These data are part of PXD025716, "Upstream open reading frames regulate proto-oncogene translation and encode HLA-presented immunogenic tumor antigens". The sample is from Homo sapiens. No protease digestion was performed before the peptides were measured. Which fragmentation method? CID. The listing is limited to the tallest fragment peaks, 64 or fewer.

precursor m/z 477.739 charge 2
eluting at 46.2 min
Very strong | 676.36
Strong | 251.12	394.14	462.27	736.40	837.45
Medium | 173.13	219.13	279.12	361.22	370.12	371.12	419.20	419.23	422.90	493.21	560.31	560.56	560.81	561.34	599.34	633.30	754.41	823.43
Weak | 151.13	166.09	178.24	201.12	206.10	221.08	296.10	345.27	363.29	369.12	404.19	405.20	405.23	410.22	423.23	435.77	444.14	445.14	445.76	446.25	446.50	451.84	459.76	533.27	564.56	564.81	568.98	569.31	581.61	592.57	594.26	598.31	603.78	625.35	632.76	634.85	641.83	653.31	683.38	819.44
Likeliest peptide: MFDVTSRV [99%]
Elemental formula: C41H67N11O13S
Explained intensity: 43%
Species: Homo sapiens
Measured neutral mass: 953.463 Da
Residues the ladder does not order: S6-R7
Marked peaks:
VT-CO internal	173.13
VT internal	201.12
a2	251.12
b2	279.12
y3	361.22
b3	394.14
b7^2	419.20
y4	462.27
b4	493.21
y5	561.34
b5	594.26
y6	676.36
y7	823.43